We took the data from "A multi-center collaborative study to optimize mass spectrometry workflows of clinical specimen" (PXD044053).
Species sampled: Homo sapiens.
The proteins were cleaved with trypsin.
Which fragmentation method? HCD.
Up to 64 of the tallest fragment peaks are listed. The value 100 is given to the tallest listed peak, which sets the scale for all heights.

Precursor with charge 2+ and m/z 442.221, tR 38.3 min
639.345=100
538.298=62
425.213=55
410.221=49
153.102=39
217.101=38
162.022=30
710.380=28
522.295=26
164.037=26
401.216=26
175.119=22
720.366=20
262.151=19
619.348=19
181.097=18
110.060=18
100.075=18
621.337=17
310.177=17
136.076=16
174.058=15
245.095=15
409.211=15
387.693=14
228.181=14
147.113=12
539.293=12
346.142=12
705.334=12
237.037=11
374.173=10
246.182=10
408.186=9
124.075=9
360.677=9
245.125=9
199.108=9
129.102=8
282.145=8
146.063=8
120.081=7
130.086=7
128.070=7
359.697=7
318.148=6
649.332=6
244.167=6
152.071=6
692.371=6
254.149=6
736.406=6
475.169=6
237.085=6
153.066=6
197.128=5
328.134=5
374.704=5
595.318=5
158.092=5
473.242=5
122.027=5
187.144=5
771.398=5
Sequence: [Delta:H(2)C(2)]-M[Oxidation]ATLYSR
ID confidence: 90%
Could also be: nothing close
Explained intensity: 51%
Cleavages seen: 6 of 6
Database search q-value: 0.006
Observed mass: 882.427 Da
Fragment annotation:
m/z 136.076: Y immonium
m/z 146.063: a1
m/z 158.092: y1-NH3
m/z 174.058: b1
m/z 175.119: y1
m/z 181.097: b2-CH4SO
m/z 217.101: a2
m/z 245.095: b2
m/z 245.125: y2-NH3
m/z 262.151: y2
m/z 282.145: b3-CH4SO
m/z 318.148: a3
m/z 328.134: b3-H2O
m/z 346.142: b3
m/z 408.186: y3-NH3
m/z 410.221: parent-CH4SO++
m/z 425.213: y3
m/z 538.298: y4
m/z 621.337: y5-H2O
m/z 639.345: y5
m/z 692.371: y6-H2O
m/z 710.380: y6